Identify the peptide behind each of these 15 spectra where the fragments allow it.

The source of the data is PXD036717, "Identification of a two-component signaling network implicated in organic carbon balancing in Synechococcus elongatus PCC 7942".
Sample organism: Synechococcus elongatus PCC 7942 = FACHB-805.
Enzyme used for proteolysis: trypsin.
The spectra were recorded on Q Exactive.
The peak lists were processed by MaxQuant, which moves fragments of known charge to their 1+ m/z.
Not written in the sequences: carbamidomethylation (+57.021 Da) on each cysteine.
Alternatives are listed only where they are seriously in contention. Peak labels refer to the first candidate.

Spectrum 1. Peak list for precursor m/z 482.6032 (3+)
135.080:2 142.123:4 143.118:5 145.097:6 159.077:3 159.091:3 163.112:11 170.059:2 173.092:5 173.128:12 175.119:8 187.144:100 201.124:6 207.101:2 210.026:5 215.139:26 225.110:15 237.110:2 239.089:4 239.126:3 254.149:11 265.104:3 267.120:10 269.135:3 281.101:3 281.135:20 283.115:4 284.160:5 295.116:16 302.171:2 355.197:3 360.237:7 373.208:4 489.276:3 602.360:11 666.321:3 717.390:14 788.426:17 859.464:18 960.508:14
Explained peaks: [(175.119, "y1 +R"), (360.237, "y3 +GK"), (489.276, "y4 +E"), (602.360, "y5 +L"), (717.390, "y6 +D"), (788.426, "y7 +A"), (859.464, "y8 +A"), (960.508, "y9 +T"), (215.139, "b2 +TL"), (373.208, "b4 +AS"), (355.197, "b4-H2O"), (187.144, "a2"), (145.097, "internal TA-CO"), (159.077, "internal AS"), (173.092, "internal TA"), (173.128, "internal SL-CO"), (201.124, "internal SL"), (284.160, "internal SLT-H2O"), (302.171, "internal SLT")]
Ranking:
1) TLASLTAADLEGKR: very strong, 98%
Elemental formula: C61H108N18O22; Error: -0.5 ppm; Share of listed intensity explained: 67%; Order not shown by the fragments: T1-L2, A3-S4, G12-K13

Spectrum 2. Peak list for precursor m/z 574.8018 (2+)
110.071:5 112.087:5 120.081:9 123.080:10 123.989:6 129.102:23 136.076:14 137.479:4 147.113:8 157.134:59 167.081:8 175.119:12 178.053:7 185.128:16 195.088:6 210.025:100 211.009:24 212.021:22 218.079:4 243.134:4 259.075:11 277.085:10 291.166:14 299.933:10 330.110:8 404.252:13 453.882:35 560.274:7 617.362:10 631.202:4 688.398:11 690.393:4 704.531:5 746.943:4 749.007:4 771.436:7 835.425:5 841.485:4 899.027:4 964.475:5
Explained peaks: [(147.113, "y1 +K"), (291.166, "y3 +GS"), (404.252, "y4 +L"), (617.362, "y7 +GGV"), (688.398, "y8 +A"), (835.425, "y9 +M[Oxidation]"), (964.475, "y10 +E"), (185.128, "b2 +AI"), (129.102, "y1-H2O"), (771.436, "y9-CH4SO"), (157.134, "a2")]
Ranking:
1) AIEM[Oxidation]AGGVLGSK: very strong, 99%
Elemental formula: C48H85N13O17S; Error: -1.4 ppm; Share of listed intensity explained: 33%; Order not shown by the fragments: A1-I2, G6-V8, G10-S11

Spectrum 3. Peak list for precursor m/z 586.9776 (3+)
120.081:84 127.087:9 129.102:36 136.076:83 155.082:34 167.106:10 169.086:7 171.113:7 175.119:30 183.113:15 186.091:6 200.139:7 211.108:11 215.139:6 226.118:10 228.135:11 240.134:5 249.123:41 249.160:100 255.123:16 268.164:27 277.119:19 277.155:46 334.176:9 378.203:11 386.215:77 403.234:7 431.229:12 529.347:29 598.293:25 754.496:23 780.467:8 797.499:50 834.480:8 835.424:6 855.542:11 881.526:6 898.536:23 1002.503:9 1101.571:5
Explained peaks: [(175.119, "y1 +R"), (386.215, "y3 +PN"), (598.293, "y5 +PD"), (1002.503, "y8 +FEK"), (1101.571, "y9 +V"), (228.135, "b2 +IN"), (211.108, "b2-NH3"), (200.139, "a2"), (268.164, "internal PGL"), (334.176, "internal GLY"), (431.229, "internal PGLY"), (120.081, "F immonium"), (136.076, "Y immonium")]
Ranking:
1) INPGLYVFEKPDPNR: strong, 90%
Elemental formula: C81H123N21O23; Error: +0.5 ppm; Share of listed intensity explained: 41%; Order not shown by the fragments: I1-N2, P3-Y6, F8-K10, P11-D12, P13-N14

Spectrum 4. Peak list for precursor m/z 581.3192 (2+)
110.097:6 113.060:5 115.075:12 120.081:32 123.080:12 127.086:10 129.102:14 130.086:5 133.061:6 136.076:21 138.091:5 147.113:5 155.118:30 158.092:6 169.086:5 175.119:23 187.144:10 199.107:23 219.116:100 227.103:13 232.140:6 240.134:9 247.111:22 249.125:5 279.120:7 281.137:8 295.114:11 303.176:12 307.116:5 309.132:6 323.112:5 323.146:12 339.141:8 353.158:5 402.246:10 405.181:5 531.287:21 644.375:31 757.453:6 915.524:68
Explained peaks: [(175.119, "y1 +R"), (232.140, "y2 +G"), (303.176, "y3 +A"), (402.246, "y4 +V"), (531.287, "y5 +E"), (644.375, "y6 +L"), (757.453, "y7 +L"), (915.524, "y9 +GT"), (247.111, "b2 +M[Oxidation]V"), (405.181, "b4 +GT"), (158.092, "y1-NH3"), (240.134, "b3-CH4SO"), (219.116, "a2")]
Ranking:
1) M[Oxidation]VGTLLEVAGR: very strong, 99%
Elemental formula: C49H88N14O16S; Error: +1.3 ppm; Share of listed intensity explained: 53%; Order not shown by the fragments: M1-V2, G3-T4

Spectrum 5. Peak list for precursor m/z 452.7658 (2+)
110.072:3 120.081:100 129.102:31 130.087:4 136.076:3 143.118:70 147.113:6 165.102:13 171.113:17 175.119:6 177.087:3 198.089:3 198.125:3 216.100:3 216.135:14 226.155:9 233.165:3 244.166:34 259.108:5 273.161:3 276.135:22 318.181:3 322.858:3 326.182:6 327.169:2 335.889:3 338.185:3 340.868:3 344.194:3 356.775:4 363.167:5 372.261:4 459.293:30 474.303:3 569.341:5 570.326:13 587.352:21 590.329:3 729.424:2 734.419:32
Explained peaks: [(147.113, "y1 +K"), (244.166, "y2 +P"), (372.261, "y3 +K"), (459.293, "y4 +S"), (587.352, "y5 +Q"), (734.419, "y6 +F"), (171.113, "b2 +GL"), (318.181, "b3 +F"), (129.102, "y1-H2O"), (130.087, "y1-NH3"), (226.155, "y2-H2O"), (569.341, "y5-H2O"), (570.326, "y5-NH3"), (143.118, "a2"), (198.089, "internal QS-H2O"), (198.125, "internal SK-H2O"), (216.100, "internal QS"), (216.135, "internal SK"), (276.135, "internal FQ"), (326.182, "internal QSK-H2O"), (344.194, "internal QSK"), (363.167, "internal FQS"), (120.081, "F immonium")]
Ranking:
1) GLFQSKPK: very strong, 99%
Elemental formula: C42H69N11O11; Error: -0.8 ppm; Share of listed intensity explained: 87%; Order not shown by the fragments: G1-L2

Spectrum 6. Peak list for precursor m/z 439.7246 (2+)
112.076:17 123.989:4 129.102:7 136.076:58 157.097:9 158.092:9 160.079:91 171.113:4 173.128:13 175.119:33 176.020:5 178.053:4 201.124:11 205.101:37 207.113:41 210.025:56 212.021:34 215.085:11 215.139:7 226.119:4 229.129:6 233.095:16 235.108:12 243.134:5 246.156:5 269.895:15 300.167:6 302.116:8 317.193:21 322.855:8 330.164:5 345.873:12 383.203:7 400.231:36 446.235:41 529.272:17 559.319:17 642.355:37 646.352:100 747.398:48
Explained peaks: [(175.119, "y1 +R"), (246.156, "y2 +A"), (317.193, "y3 +A"), (446.235, "y4 +E"), (559.319, "y5 +L"), (646.352, "y6 +S"), (747.398, "y7 +T"), (233.095, "b2 +MT"), (158.092, "y1-NH3"), (229.129, "y2-NH3"), (300.167, "y3-NH3"), (215.085, "b2-H2O"), (302.116, "b3-H2O"), (205.101, "a2"), (173.128, "internal SL-CO"), (201.124, "internal SL"), (215.139, "internal LE-CO"), (243.134, "internal LE"), (330.164, "internal SLE")]
Ranking:
1) MTSLEAAR: very strong, 99%
Elemental formula: C35H63N11O13S; Error: +2.2 ppm; Share of listed intensity explained: 46%; Order not shown by the fragments: none

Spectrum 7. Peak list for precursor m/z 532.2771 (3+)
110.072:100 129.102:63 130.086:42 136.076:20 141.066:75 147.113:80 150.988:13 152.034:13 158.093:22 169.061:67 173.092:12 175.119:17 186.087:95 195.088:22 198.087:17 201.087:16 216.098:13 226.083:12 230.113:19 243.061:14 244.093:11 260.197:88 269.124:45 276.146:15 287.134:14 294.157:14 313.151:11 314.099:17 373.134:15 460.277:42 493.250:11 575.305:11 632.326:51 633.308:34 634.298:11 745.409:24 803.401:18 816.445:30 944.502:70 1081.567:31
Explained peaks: [(147.113, "y1 +K"), (260.197, "y2 +I"), (460.277, "y4 +AE"), (575.305, "y5 +D"), (632.326, "y6 +G"), (745.409, "y7 +L"), (816.445, "y8 +A"), (944.502, "y10 +GA"), (1081.567, "y11 +H"), (186.087, "b2 +AN"), (287.134, "b3 +T"), (129.102, "y1-H2O"), (130.086, "y1-NH3"), (169.061, "b2-NH3"), (269.124, "b3-H2O"), (633.308, "b7-H2O"), (634.298, "b7-NH3"), (158.093, "a2"), (173.092, "internal TA"), (195.088, "internal HG"), (198.087, "internal NT-H2O"), (201.087, "internal AE"), (216.098, "internal NT"), (230.113, "internal TAG"), (244.093, "internal GDA"), (294.157, "internal GVH"), (373.134, "internal GDAE"), (110.072, "H immonium")]
Ranking:
1) ANTAGVHGAALGDAEIK: very strong, 99%
Elemental formula: C67H111N21O24; Error: -1.0 ppm; Share of listed intensity explained: 82%; Order not shown by the fragments: A1-N2, A4-V6, G8-A9, A14-E15

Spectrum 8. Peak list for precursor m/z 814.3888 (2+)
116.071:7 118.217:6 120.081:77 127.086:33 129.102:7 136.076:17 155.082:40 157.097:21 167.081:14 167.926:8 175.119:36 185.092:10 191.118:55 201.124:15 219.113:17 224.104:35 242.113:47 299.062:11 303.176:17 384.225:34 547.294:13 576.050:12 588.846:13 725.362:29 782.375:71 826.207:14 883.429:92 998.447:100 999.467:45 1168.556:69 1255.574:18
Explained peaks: [(175.119, "y1 +R"), (303.176, "y2 +Q"), (725.362, "y6"), (782.375, "y7 +G"), (883.429, "y8 +T"), (998.447, "y9 +D"), (1168.556, "y11 +GL"), (1255.574, "y12 +S"), (219.113, "b2 +AF"), (191.118, "a2"), (127.086, "internal GP-CO"), (155.082, "internal GP"), (157.097, "internal PS-CO"), (167.081, "internal PS-H2O"), (185.092, "internal PS"), (224.104, "internal GPS-H2O"), (242.113, "internal GPS"), (120.081, "F immonium")]
Ranking:
1) AFGPSGLDTGTSFSQR: very strong, 99%
Elemental formula: C70H106N20O25; Error: -0.5 ppm; Share of listed intensity explained: 79%; Order not shown by the fragments: A1-F2, G3-P4, G6-L7, T11-S14

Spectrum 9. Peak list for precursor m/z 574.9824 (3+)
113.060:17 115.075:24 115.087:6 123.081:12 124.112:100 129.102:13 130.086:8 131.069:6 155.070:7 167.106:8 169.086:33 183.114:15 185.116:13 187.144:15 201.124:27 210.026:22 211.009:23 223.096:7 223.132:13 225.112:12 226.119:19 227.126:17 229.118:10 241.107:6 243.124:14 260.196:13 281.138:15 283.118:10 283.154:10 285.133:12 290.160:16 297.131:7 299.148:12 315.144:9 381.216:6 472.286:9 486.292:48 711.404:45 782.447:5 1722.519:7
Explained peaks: [(260.196, "y2 +LK"), (486.292, "y4 +PE"), (711.404, "y6 +PQ"), (782.447, "y7 +A"), (229.118, "b2 +EV"), (129.102, "y1-H2O"), (130.086, "y1-NH3"), (381.216, "b4-H2O"), (201.124, "a2")]
Ranking:
1) EVLGAAETAVAPQPELK: strong, 90%
Elemental formula: C76H127N19O26; Error: +3.1 ppm; Share of listed intensity explained: 26%; Order not shown by the fragments: E1-V2, L3-V10, P12-Q13, P14-E15, L16-K17

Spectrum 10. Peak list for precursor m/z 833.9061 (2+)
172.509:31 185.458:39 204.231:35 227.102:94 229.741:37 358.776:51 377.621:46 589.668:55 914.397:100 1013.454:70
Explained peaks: [(914.397, "y7"), (1013.454, "y8 +V")]
Ranking:
1) LSQPEVVHETDQER: weak, 60%

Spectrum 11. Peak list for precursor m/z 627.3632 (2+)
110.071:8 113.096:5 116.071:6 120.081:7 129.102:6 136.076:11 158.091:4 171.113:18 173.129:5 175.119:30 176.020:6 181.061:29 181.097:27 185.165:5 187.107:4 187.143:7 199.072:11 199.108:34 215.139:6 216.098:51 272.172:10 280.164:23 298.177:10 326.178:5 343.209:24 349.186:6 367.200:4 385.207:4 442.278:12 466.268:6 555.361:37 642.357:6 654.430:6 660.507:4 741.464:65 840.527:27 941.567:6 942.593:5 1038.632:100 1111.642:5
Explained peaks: [(175.119, "y1 +R"), (343.209, "y3 +PA"), (442.278, "y4 +V"), (555.361, "y5 +I"), (654.430, "y6 +V"), (741.464, "y7 +S"), (840.527, "y8 +V"), (1038.632, "y10 +PT"), (216.098, "b2 +SQ"), (158.091, "y1-NH3"), (199.072, "b2-NH3"), (171.113, "internal PT-CO"), (181.097, "internal PT-H2O"), (187.107, "internal VS"), (199.108, "internal PT"), (280.164, "internal PTV-H2O"), (298.177, "internal PTV"), (385.207, "internal PTVS")]
Ranking:
1) SQPTVSVIVPAR: very strong, 99%
Elemental formula: C55H96N16O17; Error: -1.7 ppm; Share of listed intensity explained: 75%; Order not shown by the fragments: S1-Q2, P3-T4, P10-A11

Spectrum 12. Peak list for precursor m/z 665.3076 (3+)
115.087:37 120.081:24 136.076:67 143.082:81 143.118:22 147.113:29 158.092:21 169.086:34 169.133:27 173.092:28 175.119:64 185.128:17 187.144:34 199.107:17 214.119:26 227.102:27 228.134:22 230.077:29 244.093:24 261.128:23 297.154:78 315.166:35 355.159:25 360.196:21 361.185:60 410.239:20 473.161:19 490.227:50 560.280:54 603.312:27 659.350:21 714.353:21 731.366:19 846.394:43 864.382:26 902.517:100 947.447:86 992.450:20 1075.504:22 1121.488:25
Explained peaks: [(175.119, "y1 +R"), (361.185, "y3 +GE"), (490.227, "y4 +E"), (603.312, "y5 +I"), (731.366, "y6 +Q"), (846.394, "y7 +D"), (947.447, "y8 +T"), (1075.504, "y9 +Q"), (230.077, "b2 +ND"), (473.161, "b4 +NE"), (158.092, "y1-NH3"), (714.353, "y6-NH3"), (136.076, "Y immonium")]
Ranking:
1) NDNEYLAVQTDQIEGER: very strong, 99%
Elemental formula: C82H128N24O34; Error: -0.8 ppm; Share of listed intensity explained: 37%; Order not shown by the fragments: N1-D2, N3-E4, Y5-V8, G15-E16

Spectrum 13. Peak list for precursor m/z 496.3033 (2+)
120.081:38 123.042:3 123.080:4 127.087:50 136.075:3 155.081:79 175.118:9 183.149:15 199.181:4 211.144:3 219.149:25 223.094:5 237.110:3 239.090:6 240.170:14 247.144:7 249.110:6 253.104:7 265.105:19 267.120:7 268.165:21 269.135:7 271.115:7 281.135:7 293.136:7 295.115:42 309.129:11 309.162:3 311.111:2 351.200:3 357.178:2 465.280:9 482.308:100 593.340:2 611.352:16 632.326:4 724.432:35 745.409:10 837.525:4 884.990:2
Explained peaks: [(175.118, "y1 +R"), (482.308, "y4 +PPI"), (611.352, "y5 +E"), (724.432, "y6 +L"), (837.525, "y7 +I"), (155.081, "b2 +GP"), (268.165, "b3 +I"), (465.280, "y4-NH3"), (593.340, "y5-H2O"), (127.087, "a2"), (240.170, "a3"), (183.149, "internal PI-CO"), (211.144, "internal PI")]
Ranking:
1) GPILEPPIR: strong, 90%
Elemental formula: C46H78N12O12; Error: +5.9 ppm; Share of listed intensity explained: 60%; Order not shown by the fragments: G1-P2, P6-I8

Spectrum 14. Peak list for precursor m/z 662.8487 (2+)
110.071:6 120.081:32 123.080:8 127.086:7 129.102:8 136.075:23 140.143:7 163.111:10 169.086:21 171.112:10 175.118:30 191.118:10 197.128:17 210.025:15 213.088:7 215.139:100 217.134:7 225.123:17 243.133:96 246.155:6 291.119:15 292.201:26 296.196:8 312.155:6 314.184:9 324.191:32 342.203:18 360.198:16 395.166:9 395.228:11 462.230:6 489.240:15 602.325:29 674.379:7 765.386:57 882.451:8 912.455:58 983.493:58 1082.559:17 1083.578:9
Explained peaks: [(175.118, "y1 +R"), (246.155, "y2 +A"), (360.198, "y3 +N"), (489.240, "y4 +E"), (602.325, "y5 +L"), (765.386, "y6 +Y"), (912.455, "y7 +F"), (983.493, "y8 +A"), (1082.559, "y9 +V"), (243.133, "b2 +EL"), (342.203, "b3 +V"), (225.123, "b2-H2O"), (324.191, "b3-H2O"), (395.228, "b4-H2O"), (215.139, "a2"), (171.112, "internal VA"), (120.081, "F immonium"), (136.075, "Y immonium")]
Ranking:
1) ELVAFYLENAR: very strong, 99%
Elemental formula: C61H93N15O18; Error: +0.4 ppm; Share of listed intensity explained: 73%; Order not shown by the fragments: E1-L2

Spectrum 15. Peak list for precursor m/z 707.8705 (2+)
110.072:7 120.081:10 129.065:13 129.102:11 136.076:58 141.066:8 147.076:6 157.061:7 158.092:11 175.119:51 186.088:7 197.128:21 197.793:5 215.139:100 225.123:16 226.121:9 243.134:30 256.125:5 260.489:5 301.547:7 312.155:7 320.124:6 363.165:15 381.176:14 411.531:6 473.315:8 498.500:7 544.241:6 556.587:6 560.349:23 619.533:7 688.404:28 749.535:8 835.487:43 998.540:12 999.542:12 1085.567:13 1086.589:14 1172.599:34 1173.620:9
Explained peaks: [(175.119, "y1 +R"), (473.315, "y4 +GLK"), (560.349, "y5 +S"), (688.404, "y6 +Q"), (835.487, "y7 +F"), (998.540, "y8 +Y"), (1085.567, "y9 +S"), (1172.599, "y10 +S"), (243.134, "b2 +EL"), (158.092, "y1-NH3"), (225.123, "b2-H2O"), (312.155, "b3-H2O"), (215.139, "a2"), (363.165, "internal FQS"), (120.081, "F immonium"), (136.076, "Y immonium"), (999.542, "y8 M+1")]
Ranking:
1) ELSSYFQSGLKR: very strong, 99%
Elemental formula: C63H99N17O20; Error: +0.9 ppm; Share of listed intensity explained: 71%; Order not shown by the fragments: E1-L2, G9-K11